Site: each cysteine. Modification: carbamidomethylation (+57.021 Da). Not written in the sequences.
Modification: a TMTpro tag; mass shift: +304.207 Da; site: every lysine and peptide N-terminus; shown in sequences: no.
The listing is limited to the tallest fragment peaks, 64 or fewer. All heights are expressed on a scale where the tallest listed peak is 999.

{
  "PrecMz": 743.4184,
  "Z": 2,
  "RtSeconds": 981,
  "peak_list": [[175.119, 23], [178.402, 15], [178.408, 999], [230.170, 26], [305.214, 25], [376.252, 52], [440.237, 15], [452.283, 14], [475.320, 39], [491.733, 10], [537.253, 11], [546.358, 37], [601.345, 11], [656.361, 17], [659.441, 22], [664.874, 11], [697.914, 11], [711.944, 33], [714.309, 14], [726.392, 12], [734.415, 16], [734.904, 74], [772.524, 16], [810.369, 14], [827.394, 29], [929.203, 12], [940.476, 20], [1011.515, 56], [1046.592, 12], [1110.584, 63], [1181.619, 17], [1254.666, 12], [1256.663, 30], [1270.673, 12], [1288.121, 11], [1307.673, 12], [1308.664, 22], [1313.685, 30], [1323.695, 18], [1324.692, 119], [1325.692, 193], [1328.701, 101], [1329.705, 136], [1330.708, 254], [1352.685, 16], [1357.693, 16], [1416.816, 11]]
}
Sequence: AVAILCNHQR - very strong, 99%
Chemical formula: C57[13C]7H109N19[15N]2O17S | Share of listed intensity explained: 20% | Cleavages seen: 7 of 9 | Taxon: Homo sapiens
Annotation: {"y1": 175.119, "intact tag": 305.214, "b1": 376.252, "y3": 440.237, "b2": 475.320, "y4-NH3": 537.253, "b3": 546.358, "b9 2+": 656.361, "b4": 659.441, "y5": 714.309, "precursor-H2O 2+": 734.415, "precursor-NH3 2+": 734.904, "b5": 772.524, "y6-NH3": 810.369, "y6": 827.394, "y7": 940.476, "y8": 1011.515, "b7": 1046.592, "y9": 1110.584}

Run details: The sample was prepared from Homo sapiens. Sample details: strain: HCT116; material: cell lysate; extract: soluble fraction after 48-58 °C heat gradient; multiplexed treatments: water control, O-acetyl-ADP-ribose, ADP-ribose, nicotinamide, NAD, AMP (1 mM each). Cleavage enzyme: trypsin. Instrument and fragmentation method: Orbitrap Fusion Lumos, HCD.